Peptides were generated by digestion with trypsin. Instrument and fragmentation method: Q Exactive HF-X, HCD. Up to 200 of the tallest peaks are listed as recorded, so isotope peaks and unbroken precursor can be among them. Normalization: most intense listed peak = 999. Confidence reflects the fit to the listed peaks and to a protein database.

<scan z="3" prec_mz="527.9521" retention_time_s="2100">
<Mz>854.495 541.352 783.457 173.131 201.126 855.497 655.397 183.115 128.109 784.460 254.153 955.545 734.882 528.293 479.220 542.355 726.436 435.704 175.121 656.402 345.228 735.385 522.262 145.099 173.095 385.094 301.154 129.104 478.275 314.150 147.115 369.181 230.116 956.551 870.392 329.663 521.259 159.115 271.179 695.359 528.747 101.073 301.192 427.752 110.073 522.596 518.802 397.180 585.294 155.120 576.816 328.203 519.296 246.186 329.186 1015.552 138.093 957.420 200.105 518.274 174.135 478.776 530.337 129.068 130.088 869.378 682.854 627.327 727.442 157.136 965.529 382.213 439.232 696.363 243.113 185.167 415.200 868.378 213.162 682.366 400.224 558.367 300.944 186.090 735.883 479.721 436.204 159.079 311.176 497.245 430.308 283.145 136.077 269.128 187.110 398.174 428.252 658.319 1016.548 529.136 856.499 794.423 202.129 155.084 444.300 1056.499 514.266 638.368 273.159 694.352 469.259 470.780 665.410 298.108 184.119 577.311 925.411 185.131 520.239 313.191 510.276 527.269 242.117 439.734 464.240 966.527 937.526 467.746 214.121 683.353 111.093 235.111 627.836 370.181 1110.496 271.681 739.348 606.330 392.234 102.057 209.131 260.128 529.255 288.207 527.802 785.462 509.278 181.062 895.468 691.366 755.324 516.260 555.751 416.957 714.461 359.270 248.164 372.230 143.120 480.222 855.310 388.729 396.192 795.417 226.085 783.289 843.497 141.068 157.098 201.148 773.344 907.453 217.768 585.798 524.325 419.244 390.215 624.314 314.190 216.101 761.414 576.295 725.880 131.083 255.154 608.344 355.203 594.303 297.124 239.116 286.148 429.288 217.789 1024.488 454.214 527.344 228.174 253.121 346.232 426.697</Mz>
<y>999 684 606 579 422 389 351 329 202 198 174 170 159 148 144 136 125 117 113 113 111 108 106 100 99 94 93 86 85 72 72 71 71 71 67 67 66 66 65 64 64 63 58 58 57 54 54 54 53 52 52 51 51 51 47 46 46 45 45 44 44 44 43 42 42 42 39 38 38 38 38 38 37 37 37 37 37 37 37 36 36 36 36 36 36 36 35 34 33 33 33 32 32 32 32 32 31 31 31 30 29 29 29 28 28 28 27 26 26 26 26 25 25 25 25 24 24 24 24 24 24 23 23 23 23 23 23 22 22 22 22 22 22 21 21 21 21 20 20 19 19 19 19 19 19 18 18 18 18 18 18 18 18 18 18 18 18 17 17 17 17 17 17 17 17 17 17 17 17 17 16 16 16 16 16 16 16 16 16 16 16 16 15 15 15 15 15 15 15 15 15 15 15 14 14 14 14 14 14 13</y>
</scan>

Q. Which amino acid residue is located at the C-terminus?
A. Residue: lysine (K).

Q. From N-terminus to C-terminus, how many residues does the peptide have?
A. Peptide length = 15 residues.

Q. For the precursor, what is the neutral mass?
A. The calculation (m/z − 1.00728) × 3 returns 1580.834 Da.

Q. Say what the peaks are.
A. 147.115 -> y1; 246.186 -> y2; 359.270 -> y3; 430.308 -> y4; 558.367 -> y5; 714.461 -> y7; 843.497 -> y8; 1015.552 -> y10; 576.816 -> y11²⁺; 691.366 -> y13²⁺; 734.882 -> y14²⁺; 201.126 -> b2; 329.186 -> b3; 624.314 -> b6; 739.348 -> b7; 925.411 -> b9; 1024.488 -> b10; 129.104 -> y1-H2O; 130.088 -> y1-NH3; 228.174 -> y2-H2O; 682.366 -> y13-H2O²⁺; 682.854 -> y13-NH3²⁺; 725.880 -> y14-H2O²⁺; 183.115 -> b2-H2O; 311.176 -> b3-H2O; 173.131 -> a2; 301.192 -> a3; 313.191 -> QAI internal; 454.214 -> SQTH internal; 101.073 -> Imm-Q; 102.057 -> Imm-E; 110.073 -> Imm-H; 174.135 -> a2 M+1; 184.119 -> b2-H2O M+1; 202.129 -> b2 M+1; 683.353 -> y13-NH3²⁺ M+1; 735.385 -> y14²⁺ M+1; 735.883 -> y14²⁺ M+2; 1016.548 -> y10 M+1

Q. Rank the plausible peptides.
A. LSQTHGDEGVQAIVK - 99%